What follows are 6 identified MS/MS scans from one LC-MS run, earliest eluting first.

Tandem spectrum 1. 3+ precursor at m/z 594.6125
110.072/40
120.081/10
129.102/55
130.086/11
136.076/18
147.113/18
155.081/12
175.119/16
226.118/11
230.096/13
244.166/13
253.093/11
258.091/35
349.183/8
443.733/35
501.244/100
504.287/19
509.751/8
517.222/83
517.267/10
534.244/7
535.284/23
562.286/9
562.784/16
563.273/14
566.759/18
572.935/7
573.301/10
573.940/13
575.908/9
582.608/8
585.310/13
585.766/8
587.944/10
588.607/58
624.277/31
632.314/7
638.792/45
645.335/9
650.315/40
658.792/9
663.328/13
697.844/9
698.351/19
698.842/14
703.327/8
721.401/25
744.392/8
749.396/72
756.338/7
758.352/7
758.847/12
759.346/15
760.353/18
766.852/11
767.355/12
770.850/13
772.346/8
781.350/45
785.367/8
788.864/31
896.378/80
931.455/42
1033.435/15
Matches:
1. RYGVSSVHDMDSVSSR 0.99
Formula: C72H116N24O27S; Precursor error: -0.3 ppm; Residues the ladder does not order: R1-G3, V4-V7, S12-V13
What each peak is:
110.072 → immonium H
136.076 → immonium Y
175.119 → y1
253.093 → int(HD)
349.183 → y3
443.733 → b8(2+)
501.244 → b9(2+)
517.222 → y9(2+)
535.284 → y5
566.759 → b10(2+)
588.607 → precursor-18(3+)
624.277 → b11(2+)
632.314 → b6-18
658.792 → b12-18(2+)
703.327 → y13(2+)
721.401 → a7
749.396 → b7
781.350 → y7
896.378 → y8
1033.435 → y9

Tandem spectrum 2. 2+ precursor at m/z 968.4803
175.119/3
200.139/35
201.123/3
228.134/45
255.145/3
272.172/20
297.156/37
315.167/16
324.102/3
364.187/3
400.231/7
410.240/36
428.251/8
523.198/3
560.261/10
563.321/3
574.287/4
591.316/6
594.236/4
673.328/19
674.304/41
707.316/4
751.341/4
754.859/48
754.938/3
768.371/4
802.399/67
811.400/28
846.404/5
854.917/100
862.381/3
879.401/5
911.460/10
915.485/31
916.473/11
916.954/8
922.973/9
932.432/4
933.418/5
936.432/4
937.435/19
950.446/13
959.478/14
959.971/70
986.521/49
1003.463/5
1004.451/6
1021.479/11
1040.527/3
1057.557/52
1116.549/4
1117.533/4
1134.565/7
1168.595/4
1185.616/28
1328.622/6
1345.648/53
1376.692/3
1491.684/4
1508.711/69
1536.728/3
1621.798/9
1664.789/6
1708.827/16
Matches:
1. NISIYC[Carbamidomethyl]QAAIKNC[Carbamidomethyl]QPR 0.99
Formula: C81H134N26O25S2; Precursor error: +0.3 ppm; Residues the ladder does not order: none
What each peak is:
175.119 → y1
200.139 → a2
201.123 → int(IS)
228.134 → b2
255.145 → y2-17
272.172 → y2
297.156 → b3-18
315.167 → b3
324.102 → int(YC[Carbamidomethyl])
364.187 → int(SIY)
400.231 → y3
410.240 → b4-18
428.251 → b4
523.198 → int(YC[Carbamidomethyl]QA)
560.261 → y4
563.321 → a5
574.287 → b5-17
591.316 → b5
673.328 → y11(2+)
674.304 → y5
751.341 → b6
754.859 → y12(2+)
802.399 → y6
811.400 → y13(2+)
846.404 → y14-17(2+)
854.917 → y14(2+)
862.381 → b7-17
879.401 → b7
911.460 → y15(2+)
915.485 → y7
932.432 → b8-18
933.418 → b8-17
950.446 → b8
959.478 → precursor-18(2+)
959.971 → precursor-17(2+)
986.521 → y8
1003.463 → b9-18
1004.451 → b9-17
1021.479 → b9
1040.527 → y9-17
1057.557 → y9
1116.549 → b10-18
1117.533 → b10-17
1134.565 → b10
1168.595 → y10-17
1185.616 → y10
1328.622 → y11-17
1345.648 → y11
1376.692 → b12
1491.684 → y12-17
1508.711 → y12
1536.728 → b13
1621.798 → y13
1664.789 → b14
1708.827 → y14

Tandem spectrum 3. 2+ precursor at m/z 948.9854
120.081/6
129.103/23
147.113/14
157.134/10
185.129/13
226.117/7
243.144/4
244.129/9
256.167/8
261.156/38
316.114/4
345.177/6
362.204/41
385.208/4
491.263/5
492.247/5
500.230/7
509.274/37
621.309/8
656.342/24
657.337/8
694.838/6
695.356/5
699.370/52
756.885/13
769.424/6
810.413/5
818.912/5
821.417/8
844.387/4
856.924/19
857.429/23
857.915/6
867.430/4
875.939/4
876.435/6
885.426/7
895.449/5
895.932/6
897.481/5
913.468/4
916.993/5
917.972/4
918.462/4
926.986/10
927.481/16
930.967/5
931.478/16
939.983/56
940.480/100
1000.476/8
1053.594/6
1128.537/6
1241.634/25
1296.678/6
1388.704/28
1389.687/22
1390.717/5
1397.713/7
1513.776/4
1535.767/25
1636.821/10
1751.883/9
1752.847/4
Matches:
1. ALAEDTGWRQLFFTNK 0.99
Formula: C87H129N23O25; Precursor error: +1.7 ppm; Residues the ladder does not order: G7-W8
What each peak is:
120.081 → immonium F
129.103 → y1-18
147.113 → y1
157.134 → a2
185.129 → b2
243.144 → y2-18
244.129 → y2-17
256.167 → b3
261.156 → y2
316.114 → int(AED)
345.177 → y3-17
362.204 → y3
385.208 → b4
491.263 → y4-18
492.247 → y4-17
500.230 → b5
509.274 → y4
621.309 → b11(2+)
656.342 → y5
694.838 → b12(2+)
699.370 → y11(2+)
756.885 → y12(2+)
769.424 → y6
818.912 → b14(2+)
821.417 → y13(2+)
844.387 → b8
856.924 → y14(2+)
857.429 → y14(2+) isotope
867.430 → b15-17(2+)
875.939 → b15(2+)
876.435 → b15(2+) isotope
897.481 → y7
913.468 → y15(2+)
939.983 → precursor-18(2+)
940.480 → precursor-17(2+)
1000.476 → b9
1053.594 → y8
1128.537 → b10
1241.634 → b11
1296.678 → y10
1388.704 → b12
1397.713 → y11
1535.767 → b13
1636.821 → b14

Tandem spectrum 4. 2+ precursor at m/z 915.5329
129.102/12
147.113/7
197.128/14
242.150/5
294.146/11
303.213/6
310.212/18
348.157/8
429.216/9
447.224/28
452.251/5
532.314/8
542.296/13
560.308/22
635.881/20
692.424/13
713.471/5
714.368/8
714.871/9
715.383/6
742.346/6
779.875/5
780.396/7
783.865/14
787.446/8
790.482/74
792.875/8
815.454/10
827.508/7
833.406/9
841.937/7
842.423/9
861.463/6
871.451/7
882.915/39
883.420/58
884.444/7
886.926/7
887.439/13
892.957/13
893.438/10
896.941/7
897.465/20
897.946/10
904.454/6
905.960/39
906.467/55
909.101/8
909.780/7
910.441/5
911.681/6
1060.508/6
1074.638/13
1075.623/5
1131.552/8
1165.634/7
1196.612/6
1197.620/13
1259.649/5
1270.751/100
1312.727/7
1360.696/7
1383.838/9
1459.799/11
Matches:
1. SYPVIPVPSKGFGLLQK 0.90
Formula: C88H140N20O22; Precursor error: +3.4 ppm; Residues the ladder does not order: S1-Y2, P6-V7, P8-Q16
What each peak is:
129.102 → y1-18
147.113 → y1
310.212 → int(PVI)
348.157 → b3
429.216 → b4-18
447.224 → b4
532.314 → a5
542.296 → b5-18
560.308 → b5
635.881 → y12(2+)
692.424 → y13(2+)
790.482 → y15(2+)
1074.638 → y10
1270.751 → y12
1383.838 → y13

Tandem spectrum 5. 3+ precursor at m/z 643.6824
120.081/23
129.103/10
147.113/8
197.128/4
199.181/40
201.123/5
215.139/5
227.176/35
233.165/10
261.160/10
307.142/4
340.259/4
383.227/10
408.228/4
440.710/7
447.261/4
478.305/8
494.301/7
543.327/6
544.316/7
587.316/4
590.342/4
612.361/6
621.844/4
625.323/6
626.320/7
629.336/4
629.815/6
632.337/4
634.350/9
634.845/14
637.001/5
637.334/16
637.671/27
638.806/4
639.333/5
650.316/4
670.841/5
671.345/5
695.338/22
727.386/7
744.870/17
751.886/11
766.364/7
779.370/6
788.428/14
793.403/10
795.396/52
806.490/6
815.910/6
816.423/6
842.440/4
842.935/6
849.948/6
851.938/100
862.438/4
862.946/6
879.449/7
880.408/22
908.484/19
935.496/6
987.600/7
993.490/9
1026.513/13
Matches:
1. ILLTVMAYDRYVAIC[Carbamidomethyl]K 0.99
Formula: C88H145N21O23S2; Precursor error: -0.5 ppm; Residues the ladder does not order: A7-Y11, V12-I14
What each peak is:
129.103 → y1-18
147.113 → y1
197.128 → int(LT-18)
199.181 → a2
201.123 → int(TV)
215.139 → int(LT)
227.176 → b2
307.142 → y2
340.259 → b3
447.261 → int(YVAI)
590.342 → y5
629.815 → y10(2+)
695.338 → y11(2+)
744.870 → y12(2+)
795.396 → y13(2+)
842.935 → y14-18(2+)
851.938 → y14(2+)
908.484 → y15(2+)

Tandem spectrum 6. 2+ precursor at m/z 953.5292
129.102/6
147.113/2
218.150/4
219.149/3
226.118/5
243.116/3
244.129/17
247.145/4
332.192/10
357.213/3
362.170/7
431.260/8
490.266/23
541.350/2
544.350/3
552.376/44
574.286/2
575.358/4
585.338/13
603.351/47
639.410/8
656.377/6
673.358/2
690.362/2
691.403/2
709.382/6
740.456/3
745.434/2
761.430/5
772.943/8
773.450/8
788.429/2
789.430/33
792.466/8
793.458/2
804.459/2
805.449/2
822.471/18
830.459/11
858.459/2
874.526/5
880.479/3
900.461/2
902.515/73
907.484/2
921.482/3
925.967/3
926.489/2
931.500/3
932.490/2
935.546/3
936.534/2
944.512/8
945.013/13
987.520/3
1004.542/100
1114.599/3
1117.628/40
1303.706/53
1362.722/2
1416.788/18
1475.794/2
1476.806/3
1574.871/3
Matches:
1. FVDKLWLPDTFIVNAK 0.99
Formula: C93H140N20O23; Precursor error: +2.0 ppm; Residues the ladder does not order: F1-V2, T10-F11
What each peak is:
129.102 → y1-18
147.113 → y1
218.150 → y2
219.149 → a2
244.129 → int(DK)
247.145 → b2
332.192 → y3
357.213 → int(DKL)
362.170 → b3
431.260 → y4
490.266 → b4
541.350 → int(KLWL)
544.350 → y5
574.286 → int(PDTFI)
575.358 → a5
585.338 → b5-18
603.351 → b5
673.358 → int(PDTFIV)
761.430 → a6
772.943 → y13(2+)
773.450 → y13(2+) isotope
789.430 → b6
792.466 → y7
830.459 → y14(2+)
880.479 → b15(2+)
902.515 → b7
907.484 → y8
944.512 → precursor-18(2+)
945.013 → precursor-17(2+)
987.520 → y9-17
1004.542 → y9
1114.599 → b9
1117.628 → y10
1303.706 → y11
1362.722 → b11
1416.788 → y12
1475.794 → b12
1476.806 → b12 isotope
1574.871 → b13

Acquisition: Recorded for this sample: run type: standard. Fragmented using HCD. Source: synthetic peptides.